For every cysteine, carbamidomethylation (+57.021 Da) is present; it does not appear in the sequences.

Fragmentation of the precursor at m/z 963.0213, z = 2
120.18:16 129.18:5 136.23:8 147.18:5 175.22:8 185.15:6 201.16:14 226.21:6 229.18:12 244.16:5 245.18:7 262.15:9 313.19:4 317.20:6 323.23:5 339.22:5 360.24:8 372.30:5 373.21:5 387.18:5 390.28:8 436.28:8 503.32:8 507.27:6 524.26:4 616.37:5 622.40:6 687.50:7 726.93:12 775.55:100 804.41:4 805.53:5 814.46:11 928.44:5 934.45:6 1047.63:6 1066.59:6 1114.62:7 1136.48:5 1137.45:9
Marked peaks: 147.18 -> y1 +K, 262.15 -> y2 +D, 390.28 -> y3 +Q, 503.32 -> y4 +L, 616.37 -> y5 +L, 687.50 -> y6 +A, 928.44 -> y8 +QL, 1114.62 -> y10 +AD, 726.93 -> y13++ +PQI, 775.55 -> y14++ +P, 229.18 -> b2 +DL, 129.18 -> y1-H2O, 244.16 -> y2-H2O, 245.18 -> y2-NH3, 372.30 -> y3-H2O, 373.21 -> y3-NH3, 201.16 -> a2, 120.18 -> imm(F)
Peptide matches: {"DLFPPQIADQLALLQDK": "99%"}
Mods: none; Theoretical neutral mass: 1924.0306 Da; Error: -1.3 ppm; Neutral mass: 1924.028 Da

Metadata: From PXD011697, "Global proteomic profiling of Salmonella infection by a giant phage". Sample conditions: organism: Salmonella enterica serovar Typhimurium; material: cells; medium: M9CA medium with glucose. Peptides were generated by digestion with trypsin. Instrument = Orbitrap Fusion Lumos. Expect fragment mass errors of up to 0.5 m/z.